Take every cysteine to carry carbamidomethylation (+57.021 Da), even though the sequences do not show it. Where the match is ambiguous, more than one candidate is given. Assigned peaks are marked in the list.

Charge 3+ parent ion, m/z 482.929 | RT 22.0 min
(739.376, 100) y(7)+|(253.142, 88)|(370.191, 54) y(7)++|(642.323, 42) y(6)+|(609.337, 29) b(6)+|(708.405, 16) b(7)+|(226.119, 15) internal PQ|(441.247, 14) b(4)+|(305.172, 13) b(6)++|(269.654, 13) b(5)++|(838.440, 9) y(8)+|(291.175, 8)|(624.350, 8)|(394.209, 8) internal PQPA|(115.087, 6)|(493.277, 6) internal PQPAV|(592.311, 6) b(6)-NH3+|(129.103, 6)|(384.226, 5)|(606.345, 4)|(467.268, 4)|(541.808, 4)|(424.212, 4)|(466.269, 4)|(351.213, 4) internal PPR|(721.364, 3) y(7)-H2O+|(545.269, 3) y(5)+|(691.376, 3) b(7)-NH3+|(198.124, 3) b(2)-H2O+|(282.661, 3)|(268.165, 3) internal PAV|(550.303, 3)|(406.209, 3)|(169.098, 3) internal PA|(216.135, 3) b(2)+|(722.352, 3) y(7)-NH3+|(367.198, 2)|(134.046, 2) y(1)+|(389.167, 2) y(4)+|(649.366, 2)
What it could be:
- SKPQPAVPPRPSAD: 98%
Modifications: none
Chemical formula: C63H103N19O20
Theoretical neutral mass: 1445.7627 Da
Bond coverage: 9 of 13

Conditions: Organism(s): Homo sapiens. Fragmentation was done with HCD.